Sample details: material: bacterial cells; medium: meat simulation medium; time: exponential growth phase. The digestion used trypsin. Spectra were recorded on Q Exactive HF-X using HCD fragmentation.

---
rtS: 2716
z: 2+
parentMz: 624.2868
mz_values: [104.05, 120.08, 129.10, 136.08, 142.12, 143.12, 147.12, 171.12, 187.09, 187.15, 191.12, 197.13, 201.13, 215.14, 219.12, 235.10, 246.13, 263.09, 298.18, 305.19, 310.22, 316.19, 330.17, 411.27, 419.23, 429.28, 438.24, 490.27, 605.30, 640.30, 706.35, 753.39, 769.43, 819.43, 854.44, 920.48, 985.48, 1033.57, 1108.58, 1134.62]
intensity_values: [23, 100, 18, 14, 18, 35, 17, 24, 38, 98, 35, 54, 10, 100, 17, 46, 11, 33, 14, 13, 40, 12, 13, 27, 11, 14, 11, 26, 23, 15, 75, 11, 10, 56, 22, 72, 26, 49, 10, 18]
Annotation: y1 (147.12) | y3 (438.24) | y5 (640.30) | y6 (753.39) | y7 (854.44) | y8 (985.48) | b2 (263.09) | y1-18 (129.10) | a2 (235.10) | imm(M) (104.05) | imm(Y) (136.08)
Sequence: MMMTLSDYQK (near certain)
Chemical formula: C52H86N12O17S3
Calculated mass: 1246.5396 Da
Mass error: +15.6 ppm
Intensity explained: 19%
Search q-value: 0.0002
Protein match: Dephospho-CoA kinase (coaE, A0A1D2K8R8)
Protein positions: 95-104
Protein's organism: Brochothrix thermosphacta
Neutral mass: 1246.559 Da
Order not shown by the fragments: S6-D7, Y8-Q9
Further peaks fit a co-eluting peptide: ITLTLTDANTGK (2+, m/z 624.36): b2 (215.14) | y3 (305.19) | y4 (419.23) | b4 (429.28) | y5 (490.27) | y6 (605.30) | y7 (706.35) | y8 (819.43) | y9 (920.48) | y10 (1033.57) | y11 (1134.62)